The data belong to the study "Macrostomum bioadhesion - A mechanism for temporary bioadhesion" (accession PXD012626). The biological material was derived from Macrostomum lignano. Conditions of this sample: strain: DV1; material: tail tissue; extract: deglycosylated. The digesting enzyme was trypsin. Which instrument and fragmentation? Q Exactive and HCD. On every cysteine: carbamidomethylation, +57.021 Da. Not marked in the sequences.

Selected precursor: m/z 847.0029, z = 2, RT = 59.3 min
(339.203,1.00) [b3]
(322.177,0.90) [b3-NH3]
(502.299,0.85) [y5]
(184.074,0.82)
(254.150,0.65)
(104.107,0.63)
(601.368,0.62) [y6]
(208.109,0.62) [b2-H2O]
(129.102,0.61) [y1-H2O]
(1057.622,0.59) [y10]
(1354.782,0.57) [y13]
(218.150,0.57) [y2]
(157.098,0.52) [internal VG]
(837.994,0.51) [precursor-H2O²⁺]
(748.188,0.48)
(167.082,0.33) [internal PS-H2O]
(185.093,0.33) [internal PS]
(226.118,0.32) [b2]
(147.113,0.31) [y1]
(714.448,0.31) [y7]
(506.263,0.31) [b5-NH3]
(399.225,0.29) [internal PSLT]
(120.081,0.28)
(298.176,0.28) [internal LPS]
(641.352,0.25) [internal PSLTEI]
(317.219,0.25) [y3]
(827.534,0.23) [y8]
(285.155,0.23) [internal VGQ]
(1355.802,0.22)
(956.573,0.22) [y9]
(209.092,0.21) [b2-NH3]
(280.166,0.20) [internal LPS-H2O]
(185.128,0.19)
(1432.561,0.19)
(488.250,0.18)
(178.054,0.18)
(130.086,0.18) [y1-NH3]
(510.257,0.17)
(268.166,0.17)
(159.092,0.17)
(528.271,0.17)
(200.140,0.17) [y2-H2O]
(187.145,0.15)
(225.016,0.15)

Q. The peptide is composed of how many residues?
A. The peptide has 16 residues.

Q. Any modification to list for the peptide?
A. No, nothing to report.

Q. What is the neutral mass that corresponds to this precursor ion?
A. The calculation (m/z − 1.00728) × 2 returns 1691.991 Da.

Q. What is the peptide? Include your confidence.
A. QPLPSLTEIIVGQVAK
Estimated probability: 99%

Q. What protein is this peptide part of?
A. V-type proton ATPase subunit C (A0A1I8IVF7), residues 923 to 938 (other genes whose proteins hold it: 4).

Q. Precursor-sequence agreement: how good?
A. The error is +5.4 ppm, given a calculated m/z of 846.9984.